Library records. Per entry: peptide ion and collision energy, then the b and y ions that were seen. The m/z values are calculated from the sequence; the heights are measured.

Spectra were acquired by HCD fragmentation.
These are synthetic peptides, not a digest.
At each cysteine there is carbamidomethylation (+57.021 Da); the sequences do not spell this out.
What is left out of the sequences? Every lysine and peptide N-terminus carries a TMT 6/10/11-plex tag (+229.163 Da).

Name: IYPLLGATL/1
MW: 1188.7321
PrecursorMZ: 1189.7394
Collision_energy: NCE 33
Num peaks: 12
233.150 2 y2
343.254 69 b1
474.292 4 y5
506.318 100 b2
603.370 12 b3
684.429 16 y7
716.454 47 b4
829.539 31 b5
847.492 9 y8
886.560 19 b6
957.597 15 b7
1058.645 6 b8

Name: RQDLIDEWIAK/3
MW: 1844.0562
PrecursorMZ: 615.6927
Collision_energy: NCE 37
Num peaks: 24
193.639 1 b1^2
257.669 1 b2^2
315.182 63 b3^2
371.724 14 b4^2
376.276 28 y1
386.271 2 b1
428.266 9 b5^2
447.313 100 y2
485.780 94 b6^2
550.301 52 b7^2
560.397 46 y3
629.357 27 b3
643.341 24 b8^2
699.883 7 b9^2
735.401 2 b10^2
742.441 5 b4
746.476 13 y4
855.525 3 b5
875.519 12 y5
970.552 14 b6
990.546 6 y6
1099.594 15 b7
1216.714 2 y8
1285.674 5 b8

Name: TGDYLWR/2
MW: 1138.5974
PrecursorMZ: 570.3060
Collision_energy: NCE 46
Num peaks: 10
175.119 38 y1
331.218 5 b1
361.198 7 y2
388.239 5 b2
474.282 3 y3
503.266 100 b3
637.346 21 y4
666.330 21 b4
779.414 3 b5
809.394 2 y6